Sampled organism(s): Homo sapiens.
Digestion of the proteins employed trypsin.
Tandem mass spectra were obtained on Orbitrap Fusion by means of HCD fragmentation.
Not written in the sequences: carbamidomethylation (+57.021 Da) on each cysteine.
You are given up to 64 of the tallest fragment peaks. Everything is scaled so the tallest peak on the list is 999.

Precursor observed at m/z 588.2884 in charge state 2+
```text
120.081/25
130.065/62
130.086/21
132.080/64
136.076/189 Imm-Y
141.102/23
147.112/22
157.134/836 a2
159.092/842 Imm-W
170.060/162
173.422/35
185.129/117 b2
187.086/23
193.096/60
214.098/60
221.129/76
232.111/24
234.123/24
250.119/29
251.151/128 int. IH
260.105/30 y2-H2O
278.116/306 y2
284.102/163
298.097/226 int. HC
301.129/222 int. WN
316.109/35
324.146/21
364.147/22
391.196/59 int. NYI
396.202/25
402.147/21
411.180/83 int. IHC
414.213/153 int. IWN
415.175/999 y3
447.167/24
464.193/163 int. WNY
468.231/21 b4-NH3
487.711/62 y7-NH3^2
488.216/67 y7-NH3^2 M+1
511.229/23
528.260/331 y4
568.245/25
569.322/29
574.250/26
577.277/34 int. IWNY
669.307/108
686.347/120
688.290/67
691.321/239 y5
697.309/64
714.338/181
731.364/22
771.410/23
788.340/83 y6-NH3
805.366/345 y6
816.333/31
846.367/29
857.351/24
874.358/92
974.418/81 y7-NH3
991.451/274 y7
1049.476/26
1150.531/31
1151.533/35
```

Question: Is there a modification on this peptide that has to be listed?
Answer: No reportable modification.

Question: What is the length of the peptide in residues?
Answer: Residue count: 9.

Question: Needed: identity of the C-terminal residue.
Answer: Residue: valine (V).

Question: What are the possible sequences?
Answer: AIWNYIHCV
Estimated confidence: confident
Could also be: -

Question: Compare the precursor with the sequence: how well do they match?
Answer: Expected m/z 588.2870; deviation +2.5 ppm.

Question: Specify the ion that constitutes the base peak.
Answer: The ion at m/z 415.175 is y3, corresponding to the last 3 residues (HCV), charge 1+.